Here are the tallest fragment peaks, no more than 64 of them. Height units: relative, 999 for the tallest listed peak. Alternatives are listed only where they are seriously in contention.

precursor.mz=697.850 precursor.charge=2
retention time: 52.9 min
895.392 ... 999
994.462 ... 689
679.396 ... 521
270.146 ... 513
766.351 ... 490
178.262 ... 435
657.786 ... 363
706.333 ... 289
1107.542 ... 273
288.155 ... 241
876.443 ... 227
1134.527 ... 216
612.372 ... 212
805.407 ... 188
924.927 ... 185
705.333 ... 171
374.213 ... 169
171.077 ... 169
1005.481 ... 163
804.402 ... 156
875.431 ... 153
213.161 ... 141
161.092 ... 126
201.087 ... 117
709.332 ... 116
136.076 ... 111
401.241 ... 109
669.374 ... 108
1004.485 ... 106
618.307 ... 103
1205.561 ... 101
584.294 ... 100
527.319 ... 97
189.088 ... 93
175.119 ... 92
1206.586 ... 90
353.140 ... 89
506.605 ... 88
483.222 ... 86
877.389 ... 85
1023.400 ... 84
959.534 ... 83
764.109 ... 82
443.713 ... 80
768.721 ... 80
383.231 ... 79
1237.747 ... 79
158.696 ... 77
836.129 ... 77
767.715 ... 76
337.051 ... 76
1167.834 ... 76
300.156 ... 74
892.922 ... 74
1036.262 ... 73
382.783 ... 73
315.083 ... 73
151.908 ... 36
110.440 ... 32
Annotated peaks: 175.119 = y1 +R, 374.213 = y4 +AGA, 709.332 = y7 +GYD, 766.351 = y8 +G, 895.392 = y9 +E, 994.462 = y10 +V, 1107.542 = y11 +L, 189.088 = b2 +ST, 288.155 = b3 +V, 401.241 = b4 +L, 877.389 = y9-H2O, 171.077 = b2-H2O, 270.146 = b3-H2O, 383.231 = b4-H2O, 161.092 = a2, 213.161 = int VL, 136.076 = immonium Y
Best match: STVLVEGGYDAGAR, 0.99
Calculated mass: 1393.6838 Da | Cleavages seen: 8 of 13 | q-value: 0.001 | From protein: DAZ-associated protein 2 (DAZAP2, Q15038) | Organism: Homo sapiens | Precursor neutral mass: 1393.685 Da

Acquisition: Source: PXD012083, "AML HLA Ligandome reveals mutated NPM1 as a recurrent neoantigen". The sample derives from Homo sapiens. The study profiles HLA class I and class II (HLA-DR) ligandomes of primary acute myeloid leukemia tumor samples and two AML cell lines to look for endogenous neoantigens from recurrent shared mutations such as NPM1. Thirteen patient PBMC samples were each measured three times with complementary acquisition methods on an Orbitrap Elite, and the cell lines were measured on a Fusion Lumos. The sample: clinical group: acute myeloid leukemia; extract: HLA-bound peptides (immunoprecipitation). Enzyme: none (no digestion step). Peptide fragmentation: HCD.